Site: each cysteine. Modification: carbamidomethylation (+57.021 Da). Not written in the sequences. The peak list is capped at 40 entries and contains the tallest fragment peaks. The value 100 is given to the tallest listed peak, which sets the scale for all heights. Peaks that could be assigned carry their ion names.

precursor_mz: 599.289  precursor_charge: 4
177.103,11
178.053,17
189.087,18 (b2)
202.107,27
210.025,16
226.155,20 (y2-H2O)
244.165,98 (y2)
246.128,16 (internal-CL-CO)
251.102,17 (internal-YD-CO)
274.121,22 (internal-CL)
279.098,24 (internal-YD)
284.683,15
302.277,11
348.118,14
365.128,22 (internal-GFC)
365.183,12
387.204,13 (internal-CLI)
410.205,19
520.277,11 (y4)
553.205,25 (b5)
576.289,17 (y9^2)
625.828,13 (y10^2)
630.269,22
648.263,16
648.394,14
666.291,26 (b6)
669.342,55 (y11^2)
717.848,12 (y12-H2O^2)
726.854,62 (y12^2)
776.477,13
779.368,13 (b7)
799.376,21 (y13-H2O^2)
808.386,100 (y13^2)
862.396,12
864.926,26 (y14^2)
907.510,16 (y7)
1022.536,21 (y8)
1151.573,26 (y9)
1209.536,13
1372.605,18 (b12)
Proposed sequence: STGFCLIYDSVEDMKKFEPK [0.99]
Molecular formula: C107H164N24O34S2
Calculated mass: 2393.1283 Da
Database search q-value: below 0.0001
From protein: 40S ribosomal protein S24 (Esi_0002_0192, D7FQ68)
Location: 70-89
Measured neutral mass: 2393.127 Da

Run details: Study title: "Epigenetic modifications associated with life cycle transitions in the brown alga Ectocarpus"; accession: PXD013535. Taxon: Ectocarpus siliculosus. The sample: strain: Ec32; material: histones from isolated nuclei; extract: acid-extracted histones, SDS-PAGE gel band, protease digest. Proteins were proteolysed with trypsin. Spectra were recorded on Q Exactive HF-X using HCD fragmentation.